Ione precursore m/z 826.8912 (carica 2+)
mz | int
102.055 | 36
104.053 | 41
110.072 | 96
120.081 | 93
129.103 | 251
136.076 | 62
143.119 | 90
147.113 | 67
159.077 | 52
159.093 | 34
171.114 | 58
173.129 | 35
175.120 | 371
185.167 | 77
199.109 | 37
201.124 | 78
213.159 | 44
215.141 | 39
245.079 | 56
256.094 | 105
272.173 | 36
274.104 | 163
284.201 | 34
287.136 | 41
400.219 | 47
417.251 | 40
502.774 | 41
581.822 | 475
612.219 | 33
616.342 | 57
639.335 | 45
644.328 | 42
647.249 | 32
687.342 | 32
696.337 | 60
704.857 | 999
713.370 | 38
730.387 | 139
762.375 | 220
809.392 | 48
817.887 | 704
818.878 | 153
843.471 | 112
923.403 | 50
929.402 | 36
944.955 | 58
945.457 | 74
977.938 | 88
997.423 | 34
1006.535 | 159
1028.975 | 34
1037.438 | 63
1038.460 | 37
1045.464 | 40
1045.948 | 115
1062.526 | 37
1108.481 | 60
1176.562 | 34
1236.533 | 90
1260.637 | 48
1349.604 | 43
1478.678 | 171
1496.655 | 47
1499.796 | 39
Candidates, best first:
1. EDMDRYLNAQLER - 99%
Theoretical neutral mass: 1651.7624 Da; Error: +3.3 ppm; Explained intensity: 64%; Source protein: Aldo/keto reductase (C3Y92_07475, A0A4P6HKP2); Measured neutral mass: 1651.768 Da
Assigned peaks: 102.055 = a1, 104.053 = immonium M, 136.076 = immonium Y, 175.120 = y1, 245.079 = b2, 287.136 = y2-NH3, 400.219 = y3-NH3, 417.251 = y3, 581.822 = y9++, 616.342 = y5, 639.335 = y10++, 647.249 = b5, 696.337 = y11-NH3++, 704.857 = y11++, 713.370 = y6-NH3, 730.387 = y6, 762.375 = y12++, 817.887 = p-H2O++, 843.471 = y7, 923.403 = b7, 1006.535 = y8, 1037.438 = b8, 1108.481 = b9, 1236.533 = b10, 1260.637 = y10-NH3, 1349.604 = b11, 1478.678 = b12

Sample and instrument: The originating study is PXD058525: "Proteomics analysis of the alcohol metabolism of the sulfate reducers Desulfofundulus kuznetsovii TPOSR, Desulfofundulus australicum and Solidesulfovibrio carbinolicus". Recorded for this sample: material: cells; genotype: wild type; treatment: electron donor: methanol; dose: 20 mM; medium: sulfate basal medium with cobalt and vitamin B12; time: mid-exponential phase. Proteolytic enzyme: trypsin. The peptide ions were fragmented by HCD; the mass spectrometer was Orbitrap Exploris 480.